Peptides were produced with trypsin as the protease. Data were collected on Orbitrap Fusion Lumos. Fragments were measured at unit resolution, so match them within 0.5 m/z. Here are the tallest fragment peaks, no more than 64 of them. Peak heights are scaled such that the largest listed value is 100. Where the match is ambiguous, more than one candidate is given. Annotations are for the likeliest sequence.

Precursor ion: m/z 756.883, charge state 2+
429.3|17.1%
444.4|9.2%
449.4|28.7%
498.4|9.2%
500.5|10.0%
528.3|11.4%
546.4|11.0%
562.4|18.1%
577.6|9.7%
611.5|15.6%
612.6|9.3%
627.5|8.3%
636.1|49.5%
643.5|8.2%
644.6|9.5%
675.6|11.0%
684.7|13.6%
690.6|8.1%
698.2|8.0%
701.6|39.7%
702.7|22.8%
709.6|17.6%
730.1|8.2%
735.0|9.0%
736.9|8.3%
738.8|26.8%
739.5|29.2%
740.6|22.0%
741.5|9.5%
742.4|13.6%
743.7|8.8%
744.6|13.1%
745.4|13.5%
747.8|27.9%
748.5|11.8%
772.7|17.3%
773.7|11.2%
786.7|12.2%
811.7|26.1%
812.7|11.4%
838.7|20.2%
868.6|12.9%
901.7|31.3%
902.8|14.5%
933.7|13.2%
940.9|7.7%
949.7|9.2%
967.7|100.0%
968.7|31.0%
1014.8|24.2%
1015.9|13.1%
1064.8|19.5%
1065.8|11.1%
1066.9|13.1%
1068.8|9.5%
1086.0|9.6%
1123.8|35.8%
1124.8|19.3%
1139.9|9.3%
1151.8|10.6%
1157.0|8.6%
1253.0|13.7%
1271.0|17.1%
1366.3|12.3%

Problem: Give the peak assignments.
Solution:
429.3 → b4-H2O
449.4 → y4
546.4 → b5
562.4 → y5
636.1 → y11++
675.6 → b6
709.6 → y6
786.7 → b7-H2O
838.7 → y7
933.7 → b8-H2O
949.7 → y8-H2O
967.7 → y8
968.7 → y8 iso1
1064.8 → b9
1065.8 → b9 iso1
1066.9 → y9
1123.8 → y10
1124.8 → y10 iso1
1151.8 → b10
1271.0 → y11

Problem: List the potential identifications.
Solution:
* ELFGVEEFLSNTK 99%

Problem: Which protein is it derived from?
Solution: Carbamoyl phosphate synthase arginine-specific large chain, chloroplastic (SELMODRAFT_440891, D8RF71), residues 562 to 574 (shared; other genes: 1).

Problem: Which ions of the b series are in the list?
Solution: b5, b6, b9 and b10.

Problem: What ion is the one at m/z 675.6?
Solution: m/z 675.6, ion b6, the first 6 residues (ELFGVE), charge 1+.